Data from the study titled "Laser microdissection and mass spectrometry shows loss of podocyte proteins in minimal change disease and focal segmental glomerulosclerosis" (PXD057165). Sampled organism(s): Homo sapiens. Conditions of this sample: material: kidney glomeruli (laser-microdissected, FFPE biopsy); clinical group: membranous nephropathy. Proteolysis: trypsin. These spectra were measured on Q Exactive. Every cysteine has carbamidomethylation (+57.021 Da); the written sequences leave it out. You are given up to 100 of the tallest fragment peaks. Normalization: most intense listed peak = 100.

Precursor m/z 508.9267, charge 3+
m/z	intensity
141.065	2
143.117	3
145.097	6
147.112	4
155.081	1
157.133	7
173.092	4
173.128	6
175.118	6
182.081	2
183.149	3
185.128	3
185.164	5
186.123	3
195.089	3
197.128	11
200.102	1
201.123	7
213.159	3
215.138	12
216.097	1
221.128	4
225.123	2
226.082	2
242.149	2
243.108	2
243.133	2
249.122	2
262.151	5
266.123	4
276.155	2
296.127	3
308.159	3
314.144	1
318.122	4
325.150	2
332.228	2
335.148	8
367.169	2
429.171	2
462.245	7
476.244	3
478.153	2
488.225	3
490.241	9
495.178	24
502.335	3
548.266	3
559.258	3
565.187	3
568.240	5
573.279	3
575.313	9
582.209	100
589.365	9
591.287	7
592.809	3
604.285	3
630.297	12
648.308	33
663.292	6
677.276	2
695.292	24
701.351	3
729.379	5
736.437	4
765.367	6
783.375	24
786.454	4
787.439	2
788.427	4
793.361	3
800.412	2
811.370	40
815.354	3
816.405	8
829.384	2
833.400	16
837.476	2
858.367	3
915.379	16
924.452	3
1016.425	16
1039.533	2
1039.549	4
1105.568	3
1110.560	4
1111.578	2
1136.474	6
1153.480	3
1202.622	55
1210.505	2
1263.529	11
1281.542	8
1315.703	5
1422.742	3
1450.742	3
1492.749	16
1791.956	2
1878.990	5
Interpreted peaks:
y1 +K	147.112
y3 +GK	332.228
y5 +GI	502.335
y6 +S	589.365
y7 +F	736.437
y8 +T	837.476
y10 +SD	1039.549
y11 +A	1110.560
b2 +TA	173.092
b2-H2O	155.081
a2	145.097
Best hit: TANQASDTFSGIGKK (confidence 90%)
Chemical formula: C64H105N19O24
Mass error: +0.2 ppm
Bonds covered: 9 of 14
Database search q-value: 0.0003
Organism: Homo sapiens
Observed mass: 1523.758 Da